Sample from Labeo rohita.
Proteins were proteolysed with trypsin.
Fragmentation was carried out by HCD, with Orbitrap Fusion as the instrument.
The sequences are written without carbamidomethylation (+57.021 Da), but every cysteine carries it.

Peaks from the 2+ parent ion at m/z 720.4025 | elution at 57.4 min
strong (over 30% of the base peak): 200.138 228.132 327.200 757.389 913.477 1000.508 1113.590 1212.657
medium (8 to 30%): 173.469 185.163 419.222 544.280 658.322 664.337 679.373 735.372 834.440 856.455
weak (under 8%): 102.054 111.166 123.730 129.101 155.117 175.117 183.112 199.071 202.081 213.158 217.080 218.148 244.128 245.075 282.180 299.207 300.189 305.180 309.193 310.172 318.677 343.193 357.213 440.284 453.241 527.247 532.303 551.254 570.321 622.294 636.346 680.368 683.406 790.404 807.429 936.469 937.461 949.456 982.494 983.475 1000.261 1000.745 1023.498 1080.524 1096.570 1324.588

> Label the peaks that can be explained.
y1 at 175.117; int(IV-CO) at 185.163; a2 at 200.138; int(IV) at 213.158; b2 at 228.132; int(SGV) at 244.128; int(VIS-H2O) at 282.180; a3 at 299.207; int(VIS) at 300.189; b3-H2O at 309.193; b3-NH3 at 310.172; b3 at 327.200; int(SGVV) at 343.193; int(VISG) at 357.213; b4 at 440.284; y5 at 544.280; y6 at 658.322; b7 at 683.406; y7 at 757.389; y8 at 856.455; y9 at 913.477; y10-H2O at 982.494; y10-NH3 at 983.475; y10 at 1000.508; y11-NH3 at 1096.570; y11 at 1113.590; y12 at 1212.657

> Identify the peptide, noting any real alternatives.
NIVISGVVNPSANR
Probability: 99%
Lower-ranked matches: none

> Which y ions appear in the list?
y1, y5, y6, y7, y8, y9, y10, y11 and y12.